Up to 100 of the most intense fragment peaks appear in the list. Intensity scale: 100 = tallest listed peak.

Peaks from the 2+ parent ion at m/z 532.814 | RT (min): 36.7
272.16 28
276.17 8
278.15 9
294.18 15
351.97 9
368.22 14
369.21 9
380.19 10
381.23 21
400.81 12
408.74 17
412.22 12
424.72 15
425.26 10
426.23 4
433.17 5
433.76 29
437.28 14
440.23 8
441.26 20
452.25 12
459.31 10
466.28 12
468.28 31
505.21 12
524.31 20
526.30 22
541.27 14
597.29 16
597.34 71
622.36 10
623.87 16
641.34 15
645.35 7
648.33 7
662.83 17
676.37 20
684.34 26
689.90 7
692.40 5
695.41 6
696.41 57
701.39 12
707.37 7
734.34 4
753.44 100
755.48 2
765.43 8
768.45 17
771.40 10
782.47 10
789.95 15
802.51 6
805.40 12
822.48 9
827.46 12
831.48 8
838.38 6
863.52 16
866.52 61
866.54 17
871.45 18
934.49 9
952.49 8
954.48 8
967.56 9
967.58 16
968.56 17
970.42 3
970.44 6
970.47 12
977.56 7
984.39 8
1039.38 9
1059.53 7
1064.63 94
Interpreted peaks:
| m/z | ion |
|---|---|
| 272.16 | TIG internal |
| 294.18 | b3-H2O |
| 368.22 | y7-H2O 2+ |
| 369.21 | b4 |
| 425.26 | y3 |
| 433.76 | y8 2+ |
| 468.28 | b5 |
| 524.31 | p-NH3 2+ |
| 526.30 | y4 |
| 597.34 | y5 |
| 622.36 | b7-H2O |
| 696.41 | y6 |
| 753.44 | b8 |
| 866.52 | y8 |
| 967.56 | y9 |
Best match: PTIGVATIHR 99%
Mods: none; Molecular formula: C47H81N15O13; Cleavages seen: 7 of 9; Protein's organism: Caulobacter vibrioides; Peptide ends: one end was not made by the enzyme; Stretches of unproven order: I3-G4, H9-R10

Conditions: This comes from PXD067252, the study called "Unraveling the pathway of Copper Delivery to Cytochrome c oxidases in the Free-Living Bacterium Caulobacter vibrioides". Species of origin: Caulobacter vibrioides NA1000. Sample details: strain: NA1000; material: whole cells. The protease here was trypsin. Which instrument? timsTOF Pro.